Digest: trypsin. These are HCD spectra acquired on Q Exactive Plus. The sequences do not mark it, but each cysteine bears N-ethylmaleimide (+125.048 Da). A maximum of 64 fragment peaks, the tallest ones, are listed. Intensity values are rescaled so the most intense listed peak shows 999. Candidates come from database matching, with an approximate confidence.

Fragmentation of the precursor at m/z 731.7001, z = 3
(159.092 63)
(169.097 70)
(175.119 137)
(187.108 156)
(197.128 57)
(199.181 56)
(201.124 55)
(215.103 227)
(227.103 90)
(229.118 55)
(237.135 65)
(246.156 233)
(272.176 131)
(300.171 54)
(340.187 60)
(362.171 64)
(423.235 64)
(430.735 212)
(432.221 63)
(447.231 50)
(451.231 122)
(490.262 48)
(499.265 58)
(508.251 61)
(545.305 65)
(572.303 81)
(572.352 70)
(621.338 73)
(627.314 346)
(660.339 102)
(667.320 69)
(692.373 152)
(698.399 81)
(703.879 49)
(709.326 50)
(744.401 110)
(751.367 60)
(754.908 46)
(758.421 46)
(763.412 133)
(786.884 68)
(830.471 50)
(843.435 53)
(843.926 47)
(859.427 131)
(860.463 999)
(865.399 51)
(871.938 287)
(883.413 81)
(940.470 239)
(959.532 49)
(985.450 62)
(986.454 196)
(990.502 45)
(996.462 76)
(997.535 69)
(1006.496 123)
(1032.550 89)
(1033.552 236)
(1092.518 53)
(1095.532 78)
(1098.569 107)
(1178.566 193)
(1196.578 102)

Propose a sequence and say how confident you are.
DVVHGICFVTHPAFIGEAR
Estimated confidence: almost certain, 99%

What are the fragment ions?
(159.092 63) unknown
(169.097 70) PA internal
(175.119 137) y1
(187.108 156) a2
(197.128 57) unknown
(199.181 56) unknown
(201.124 55) VT internal
(215.103 227) b2
(227.103 90) unknown
(229.118 55) unknown
(237.135 65) VH internal
(246.156 233) y2
(272.176 131) unknown
(300.171 54) unknown
(340.187 60) unknown
(362.171 64) unknown
(423.235 64) a4
(430.735 212) y8^2
(432.221 63) y4
(447.231 50) unknown
(451.231 122) b4
(490.262 48) y9-H2O^2
(499.265 58) y9^2
(508.251 61) b5
(545.305 65) y5
(572.303 81) unknown
(572.352 70) unknown
(621.338 73) b6
(627.314 346) y16^3
(660.339 102) y17^3
(667.320 69) b11^2
(692.373 152) y6
(698.399 81) unknown
(703.879 49) unknown
(709.326 50) unknown
(744.401 110) unknown
(751.367 60) b13^2
(754.908 46) unknown
(758.421 46) unknown
(763.412 133) y7
(786.884 68) y13^2
(830.471 50) unknown
(843.435 53) y14^2
(843.926 47) unknown
(859.427 131) unknown
(860.463 999) y8
(865.399 51) unknown
(871.938 287) y15^2
(883.413 81) unknown
(940.470 239) y16^2
(959.532 49) unknown
(985.450 62) unknown
(986.454 196) unknown
(990.502 45) unknown
(996.462 76) b8
(997.535 69) unknown
(1006.496 123) unknown
(1032.550 89) unknown
(1033.552 236) unknown
(1092.518 53) unknown
(1095.532 78) b9
(1098.569 107) y10
(1178.566 193) b10-H2O
(1196.578 102) b10